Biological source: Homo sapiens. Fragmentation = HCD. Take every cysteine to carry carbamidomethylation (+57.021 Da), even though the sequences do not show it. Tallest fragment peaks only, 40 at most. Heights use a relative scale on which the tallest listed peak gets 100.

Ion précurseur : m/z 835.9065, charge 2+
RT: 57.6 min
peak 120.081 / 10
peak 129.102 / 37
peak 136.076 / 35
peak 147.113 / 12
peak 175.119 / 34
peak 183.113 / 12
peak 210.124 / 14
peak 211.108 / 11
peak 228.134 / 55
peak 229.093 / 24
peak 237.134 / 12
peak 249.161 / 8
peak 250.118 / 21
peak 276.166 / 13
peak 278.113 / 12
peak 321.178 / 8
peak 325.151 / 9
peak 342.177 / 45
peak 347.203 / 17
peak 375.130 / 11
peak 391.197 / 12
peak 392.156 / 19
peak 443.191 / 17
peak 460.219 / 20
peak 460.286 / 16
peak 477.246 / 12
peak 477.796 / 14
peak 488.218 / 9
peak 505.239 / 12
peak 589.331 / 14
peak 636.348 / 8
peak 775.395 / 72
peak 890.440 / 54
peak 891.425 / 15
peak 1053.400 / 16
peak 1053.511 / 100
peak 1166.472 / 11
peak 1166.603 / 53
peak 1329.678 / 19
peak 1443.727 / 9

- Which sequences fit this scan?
  LNNYLYDGEEIATR, probability 99%

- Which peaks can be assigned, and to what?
    136.076 Imm-Y
  175.119 y1
  210.124 b2-H2O
  211.108 b2-NH3
  228.134 b2
  276.166 y2
  325.151 b3-NH3
  342.177 b3
  347.203 y3
  391.197 internal NYL
  392.156 internal NNY
  460.286 y4
  477.246 a4
  488.218 b4-NH3
  505.239 b4
  589.331 y5
  775.395 y7

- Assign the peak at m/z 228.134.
  That peak, m/z 228.134, is b2: the first 2 residues (LN), charge 1+.

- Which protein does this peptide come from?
  Bile salt-activated lipase (CEL, P19835), residues 140 to 153.